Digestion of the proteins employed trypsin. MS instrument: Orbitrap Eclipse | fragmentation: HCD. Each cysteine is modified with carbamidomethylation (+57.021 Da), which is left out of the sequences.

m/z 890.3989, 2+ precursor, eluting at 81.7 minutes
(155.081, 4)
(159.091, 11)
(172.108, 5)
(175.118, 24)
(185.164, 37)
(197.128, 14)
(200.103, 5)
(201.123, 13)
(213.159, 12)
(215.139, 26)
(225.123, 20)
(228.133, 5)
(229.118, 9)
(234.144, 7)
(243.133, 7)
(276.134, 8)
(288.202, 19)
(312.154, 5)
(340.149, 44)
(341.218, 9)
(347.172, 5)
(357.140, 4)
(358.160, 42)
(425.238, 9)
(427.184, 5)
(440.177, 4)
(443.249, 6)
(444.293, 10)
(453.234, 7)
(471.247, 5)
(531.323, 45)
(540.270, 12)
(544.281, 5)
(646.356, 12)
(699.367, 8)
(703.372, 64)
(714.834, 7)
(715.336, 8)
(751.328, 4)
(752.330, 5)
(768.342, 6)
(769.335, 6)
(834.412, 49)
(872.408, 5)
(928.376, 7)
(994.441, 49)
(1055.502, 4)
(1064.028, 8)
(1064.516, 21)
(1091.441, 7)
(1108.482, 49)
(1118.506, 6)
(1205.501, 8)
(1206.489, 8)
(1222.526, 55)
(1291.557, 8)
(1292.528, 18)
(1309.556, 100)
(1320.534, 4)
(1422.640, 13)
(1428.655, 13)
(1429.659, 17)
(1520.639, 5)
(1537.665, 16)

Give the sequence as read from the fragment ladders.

The precursor ion (m/z 890.3989, charge 2+) has a neutral mass of 1778.783 Da.

y-ion ladder, read starting at the C-terminus, from H2O plus a proton (19.018):
y1 175.118: +156.100 = R
y2 288.202: +113.084 = L/I
y? 444.293: +156.091 = a gap, perhaps R, or G + V
y? 531.323: +87.030 = S
y? 646.356: +115.033 = D
y? 703.372: +57.016 = G
y? 834.412: +131.040 = M
y? 994.441: +160.029 = C(+57.02)
y? 1108.482: +114.041 = N
y? 1222.526: +114.044 = N
y? 1309.556: +87.030 = S
y? 1422.640: +113.084 = L/I
y? 1537.665: +115.025 = D
Step from the final y ion to the whole peptide (MH+): 242.13 = a gap, perhaps E + L/I, or K + N

b-ion series, N-terminus onward, starting at 1.007 (a proton):
b2 243.133: +242.126 = a gap, perhaps E + L/I, or K + N
b3 358.160: +115.027 = D
b4 471.247: +113.087 = L/I

So far the sequence reads (242.126 Da)DLSNNCMGDS(156.091 Da)LR, with masses in place of the unread parts. Read L as L or I.

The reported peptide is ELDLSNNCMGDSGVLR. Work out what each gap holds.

242.126: EL, 242.127 by calculation
156.091: GV, 156.090 by calculation
The whole peptide comes to 1778.793 Da, against 1778.783 measured.

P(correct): 99%
Identified fragments: y1 175.118, int(VL-CO) 185.164, int(LS) 201.123, int(VL) 213.159, a2 215.139, b2-H2O 225.123, int(LD) 229.118, b2 243.133, y2 288.202, b3-H2O 340.149, b3 358.160, a4 443.249, y4 444.293, b4-H2O 453.234, b4 471.247, y5 531.323, b5-H2O 540.270, y6 646.356, y7 703.372, b7-H2O 768.342, y14 2+ 769.335, y8 834.412, b8-H2O 928.376, y9 994.441, y10 1108.482, y11-NH3 1205.501, y11 1222.526, y12-H2O 1291.557, y12-NH3 1292.528, y12 1309.556, y13 1422.640, y14-NH3 1520.639, y14 1537.665